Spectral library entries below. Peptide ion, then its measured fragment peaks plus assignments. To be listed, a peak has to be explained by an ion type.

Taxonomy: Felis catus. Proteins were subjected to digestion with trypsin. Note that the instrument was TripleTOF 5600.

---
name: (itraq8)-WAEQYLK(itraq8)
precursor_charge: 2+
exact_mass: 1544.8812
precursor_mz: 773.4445
mz: [136.073, 305.208, 451.310, 463.294, 491.282, 562.323, 564.397, 691.382, 727.461, 819.436, 982.490, 984.554, 1055.604, 1095.587, 1545.880]
intensity: [45, 84, 218, 43, 177, 85, 58, 77, 61, 89, 75, 37, 68, 62, 999]
label: ["immonium Y", "cleaved tag", "y1", "a1", "b1", "b2", "y2", "b3", "y3", "b4", "b5", "y5", "y6", "b6", "precursor"]
Match probability: 99%